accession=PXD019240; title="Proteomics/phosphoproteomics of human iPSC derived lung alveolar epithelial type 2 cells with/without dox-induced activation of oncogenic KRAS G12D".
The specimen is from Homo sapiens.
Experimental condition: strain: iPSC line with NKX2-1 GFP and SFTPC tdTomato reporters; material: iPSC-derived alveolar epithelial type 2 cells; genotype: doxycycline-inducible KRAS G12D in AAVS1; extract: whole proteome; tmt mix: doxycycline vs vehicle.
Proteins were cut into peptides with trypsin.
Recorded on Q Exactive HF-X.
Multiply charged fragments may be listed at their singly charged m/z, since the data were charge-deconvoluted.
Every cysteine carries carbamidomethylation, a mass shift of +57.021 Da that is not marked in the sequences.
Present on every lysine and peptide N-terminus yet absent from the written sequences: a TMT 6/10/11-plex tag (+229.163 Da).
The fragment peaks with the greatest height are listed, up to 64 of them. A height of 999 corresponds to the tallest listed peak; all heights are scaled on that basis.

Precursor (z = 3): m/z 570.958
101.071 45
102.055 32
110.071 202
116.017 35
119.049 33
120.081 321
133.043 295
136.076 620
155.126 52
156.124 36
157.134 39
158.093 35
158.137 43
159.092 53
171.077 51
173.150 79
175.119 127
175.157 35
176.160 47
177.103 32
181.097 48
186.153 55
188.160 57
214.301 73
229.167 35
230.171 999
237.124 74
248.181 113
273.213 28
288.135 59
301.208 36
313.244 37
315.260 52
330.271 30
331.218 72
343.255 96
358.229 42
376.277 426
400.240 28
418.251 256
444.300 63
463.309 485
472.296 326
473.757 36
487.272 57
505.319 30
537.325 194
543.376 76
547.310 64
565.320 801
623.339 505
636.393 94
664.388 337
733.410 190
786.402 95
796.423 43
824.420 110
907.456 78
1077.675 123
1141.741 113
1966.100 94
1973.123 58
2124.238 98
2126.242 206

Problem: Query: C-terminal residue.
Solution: Lysine (K).

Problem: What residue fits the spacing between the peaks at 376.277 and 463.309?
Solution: A gap of 87.032 fits serine (S), residue mass 87.032.

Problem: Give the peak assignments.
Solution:
376.277 y1 +K
463.309 y2 +S
623.339 y3 +C
786.402 y4 +Y
331.218 b1 +T
418.251 b2 +S
565.320 b3 +F
664.388 b4 +V
824.420 b5 +C
400.240 b2-H2O
547.310 b3-H2O
907.456 b6-H2O
537.325 a3
636.393 a4
796.423 a5
120.081 Imm-F
133.043 Imm-C(cam)
136.076 Imm-Y
230.171 tag ion

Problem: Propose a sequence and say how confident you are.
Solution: TSFVCTYCSK - near certain, 99%